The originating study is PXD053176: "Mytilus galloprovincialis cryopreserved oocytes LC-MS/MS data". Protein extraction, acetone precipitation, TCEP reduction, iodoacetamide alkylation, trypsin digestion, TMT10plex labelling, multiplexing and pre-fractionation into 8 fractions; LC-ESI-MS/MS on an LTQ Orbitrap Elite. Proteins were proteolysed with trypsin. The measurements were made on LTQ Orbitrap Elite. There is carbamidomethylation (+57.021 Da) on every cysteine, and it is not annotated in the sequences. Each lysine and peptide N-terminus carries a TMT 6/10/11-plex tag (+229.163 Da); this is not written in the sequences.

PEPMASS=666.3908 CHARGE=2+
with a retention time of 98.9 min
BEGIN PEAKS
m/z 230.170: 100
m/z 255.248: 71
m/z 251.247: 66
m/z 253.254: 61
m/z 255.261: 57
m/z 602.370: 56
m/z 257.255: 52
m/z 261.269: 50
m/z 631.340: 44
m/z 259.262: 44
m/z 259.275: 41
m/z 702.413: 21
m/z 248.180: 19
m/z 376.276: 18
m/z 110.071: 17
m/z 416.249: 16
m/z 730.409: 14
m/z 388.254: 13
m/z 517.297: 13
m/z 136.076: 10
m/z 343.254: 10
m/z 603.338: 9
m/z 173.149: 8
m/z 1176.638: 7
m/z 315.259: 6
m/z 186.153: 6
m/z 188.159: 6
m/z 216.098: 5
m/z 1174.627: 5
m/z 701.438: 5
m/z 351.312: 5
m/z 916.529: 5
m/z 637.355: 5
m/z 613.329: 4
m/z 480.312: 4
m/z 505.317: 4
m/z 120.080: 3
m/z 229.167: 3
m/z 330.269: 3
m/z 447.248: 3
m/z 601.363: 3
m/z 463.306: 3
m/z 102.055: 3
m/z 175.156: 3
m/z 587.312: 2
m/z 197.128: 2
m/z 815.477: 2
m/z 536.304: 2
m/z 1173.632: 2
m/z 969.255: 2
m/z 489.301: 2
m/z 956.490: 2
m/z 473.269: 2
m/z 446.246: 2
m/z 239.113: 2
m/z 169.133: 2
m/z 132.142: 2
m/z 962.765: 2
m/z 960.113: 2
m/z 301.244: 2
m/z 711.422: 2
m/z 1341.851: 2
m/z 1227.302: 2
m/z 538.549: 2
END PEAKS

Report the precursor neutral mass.
That works out to 1330.767 Da: (m/z − 1.00728) × 2.

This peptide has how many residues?
A total of 7 residues.

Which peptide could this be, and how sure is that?
WTNVPEK (secure)

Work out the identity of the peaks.
102.055 is imm. E | 230.170 is cleaved tag | 376.276 is y1+ | 388.254 is a1+ | 416.249 is b1+ | 489.301 is a2+ | 505.317 is y2+ | 517.297 is b2+ | 602.370 is y3+ | 613.329 is b3-H2O+ | 631.340 is b3+ | 701.438 is y4+ | 702.413 is a4+ | 730.409 is b4+ | 815.477 is y5+ | 916.529 is y6+